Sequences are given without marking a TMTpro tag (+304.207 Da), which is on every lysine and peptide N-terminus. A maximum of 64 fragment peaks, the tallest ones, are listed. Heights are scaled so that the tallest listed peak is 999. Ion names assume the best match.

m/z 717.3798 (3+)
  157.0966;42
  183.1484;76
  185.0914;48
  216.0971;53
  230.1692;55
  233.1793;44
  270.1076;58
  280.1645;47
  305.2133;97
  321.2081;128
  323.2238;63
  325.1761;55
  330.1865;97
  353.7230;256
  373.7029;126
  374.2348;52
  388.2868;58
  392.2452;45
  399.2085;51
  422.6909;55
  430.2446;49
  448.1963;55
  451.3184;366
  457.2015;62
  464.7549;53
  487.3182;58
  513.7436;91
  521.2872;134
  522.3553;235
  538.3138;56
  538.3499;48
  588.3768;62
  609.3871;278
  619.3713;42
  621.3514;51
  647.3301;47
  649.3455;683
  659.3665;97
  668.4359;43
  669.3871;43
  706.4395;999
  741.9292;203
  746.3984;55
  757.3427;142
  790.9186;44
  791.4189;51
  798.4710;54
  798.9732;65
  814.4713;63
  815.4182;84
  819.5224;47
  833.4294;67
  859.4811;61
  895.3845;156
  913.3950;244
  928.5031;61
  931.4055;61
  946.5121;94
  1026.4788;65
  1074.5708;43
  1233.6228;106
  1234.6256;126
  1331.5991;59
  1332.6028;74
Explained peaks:
mz,ion
451.3184,y_1+
522.3553,y_2+
609.3871,y_3+
706.4395,y_4+
353.7230,y_4++
819.5224,y_5+
757.3427,b_4+
931.4055,b_6+
1331.5991,b_10+
487.3182,b_2-H3PO4+
659.3665,b_4-H3PO4+
746.3984,b_5-H3PO4+
833.4294,b_6-H3PO4+
913.3950,b_6-H2O+
946.5121,b_7-H3PO4+
1026.4788,b_7-H2O+
1233.6228,b_10-H3PO4+
157.0966,int(PS-CO)
185.0914,int(PS)
305.2133,cleaved tag
1234.6256,b_10-H3PO4+ isotope
1332.6028,b_10+ isotope
Match: S(+79.97)LGDSSLATDLPSAK
Est. probability: 0.80

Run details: Conditions of this sample: fraction: 1. Peptides were produced with trypsin as the protease. Peptides were fragmented with HCD.